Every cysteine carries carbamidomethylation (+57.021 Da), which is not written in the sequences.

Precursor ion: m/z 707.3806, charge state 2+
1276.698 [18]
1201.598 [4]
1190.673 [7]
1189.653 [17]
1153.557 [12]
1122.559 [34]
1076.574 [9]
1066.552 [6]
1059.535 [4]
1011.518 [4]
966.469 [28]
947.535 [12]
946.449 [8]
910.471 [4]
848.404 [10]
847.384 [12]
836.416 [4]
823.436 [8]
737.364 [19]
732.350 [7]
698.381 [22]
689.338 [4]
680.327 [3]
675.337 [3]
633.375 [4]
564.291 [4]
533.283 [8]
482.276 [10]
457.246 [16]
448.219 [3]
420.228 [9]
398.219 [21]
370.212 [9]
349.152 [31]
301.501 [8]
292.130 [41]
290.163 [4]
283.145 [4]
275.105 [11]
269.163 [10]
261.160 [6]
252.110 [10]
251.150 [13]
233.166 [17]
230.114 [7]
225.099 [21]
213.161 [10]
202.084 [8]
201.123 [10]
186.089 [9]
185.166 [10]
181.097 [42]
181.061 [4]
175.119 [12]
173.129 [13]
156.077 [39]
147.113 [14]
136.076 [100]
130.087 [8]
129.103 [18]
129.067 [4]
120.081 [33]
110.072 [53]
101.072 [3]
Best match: HSLESQVTFPIR
Estimated probability: 0.70
Could also be: something else (prob. 0.30)
Measured neutral mass: 1412.747 Da
Interpreted peaks:
101.072	imm Q
110.072	imm H
120.081	imm F
175.119	y1+
225.099	b2+
633.375	y5+
698.381	precursor-H2O++
947.535	y8+
1059.535	y9-NH3+
1076.574	y9+
1189.653	y10+
1276.698	y11+

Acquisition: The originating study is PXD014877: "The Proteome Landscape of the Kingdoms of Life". Recorded for this sample: organism: Gallus gallus; fraction: high-pH fraction 7. Digestion of the proteins employed trypsin. For these measurements the instrument was Q Exactive and fragmentation was done by HCD.